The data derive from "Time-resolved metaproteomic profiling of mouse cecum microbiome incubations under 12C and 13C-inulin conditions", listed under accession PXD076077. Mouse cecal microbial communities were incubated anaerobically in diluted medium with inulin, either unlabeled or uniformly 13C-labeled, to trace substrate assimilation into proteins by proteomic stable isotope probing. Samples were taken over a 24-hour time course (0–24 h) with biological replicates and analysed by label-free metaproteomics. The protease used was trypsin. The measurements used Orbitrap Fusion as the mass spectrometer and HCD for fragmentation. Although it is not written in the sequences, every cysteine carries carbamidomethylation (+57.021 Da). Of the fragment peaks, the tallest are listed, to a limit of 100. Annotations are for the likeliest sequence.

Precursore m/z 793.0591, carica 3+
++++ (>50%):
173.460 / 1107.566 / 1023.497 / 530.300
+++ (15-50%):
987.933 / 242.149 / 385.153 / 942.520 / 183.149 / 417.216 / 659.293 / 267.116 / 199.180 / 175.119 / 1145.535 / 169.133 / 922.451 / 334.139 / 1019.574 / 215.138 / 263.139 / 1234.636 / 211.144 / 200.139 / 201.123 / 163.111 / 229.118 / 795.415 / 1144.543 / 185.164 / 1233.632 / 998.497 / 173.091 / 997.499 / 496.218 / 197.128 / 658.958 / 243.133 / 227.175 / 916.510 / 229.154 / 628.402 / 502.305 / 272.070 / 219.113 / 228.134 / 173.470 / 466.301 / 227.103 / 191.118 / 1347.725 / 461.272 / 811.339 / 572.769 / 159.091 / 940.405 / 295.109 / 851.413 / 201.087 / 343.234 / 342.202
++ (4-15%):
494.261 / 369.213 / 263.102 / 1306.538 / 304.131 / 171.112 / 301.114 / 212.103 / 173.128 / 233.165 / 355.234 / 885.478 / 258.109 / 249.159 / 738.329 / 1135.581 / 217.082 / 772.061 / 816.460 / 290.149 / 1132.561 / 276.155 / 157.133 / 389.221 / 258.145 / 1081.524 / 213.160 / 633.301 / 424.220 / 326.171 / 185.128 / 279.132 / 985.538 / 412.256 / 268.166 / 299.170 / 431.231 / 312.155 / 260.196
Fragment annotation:
276.16 → y2
494.26 → y4
738.33 → y6
851.41 → y7
922.45 → y8
1023.50 → y9
1233.63 → y11
343.23 → b3
997.50 → b8
1144.54 → b9
572.77 → b9(2+)
258.15 → y2-H2O
998.50 → b8 isotope
1234.64 → y11 isotope
Best candidate: KLTYTQFDM(+15.99)PLTAIEDFAEK (probable)
PTMs: oxidation on M9 | Precursor mass error: -0.2 ppm | Intensity explained: 15% | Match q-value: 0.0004 | Precursor neutral mass: 2376.155 Da